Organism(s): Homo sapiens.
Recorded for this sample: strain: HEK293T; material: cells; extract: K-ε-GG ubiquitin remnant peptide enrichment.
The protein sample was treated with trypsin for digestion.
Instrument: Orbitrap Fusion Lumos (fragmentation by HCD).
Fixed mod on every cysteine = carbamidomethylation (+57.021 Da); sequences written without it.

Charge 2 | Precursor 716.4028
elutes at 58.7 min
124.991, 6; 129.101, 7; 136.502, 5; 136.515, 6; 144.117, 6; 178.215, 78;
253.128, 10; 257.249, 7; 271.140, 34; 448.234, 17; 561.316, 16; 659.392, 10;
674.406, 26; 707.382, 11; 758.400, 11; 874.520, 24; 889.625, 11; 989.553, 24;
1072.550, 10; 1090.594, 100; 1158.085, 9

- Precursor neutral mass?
  Neutral mass: 1430.791 Da; formula: (m/z − 1.00728) × 2.

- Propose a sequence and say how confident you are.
  VK[+114.0429]TDTVLILCR
Reliability: 99%

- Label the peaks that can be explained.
  448.23 (y3); 561.32 (y4); 674.41 (y5); 874.52 (y7); 989.55 (y8); 1090.59 (y9); 758.40 (b6)

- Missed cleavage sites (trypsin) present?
  It has none.

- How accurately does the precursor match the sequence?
  Calculated m/z 716.4030 implies an error of -0.3 ppm.

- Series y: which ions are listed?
  y3, y4, y5, y7, y8 and y9.

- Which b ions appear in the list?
  b6.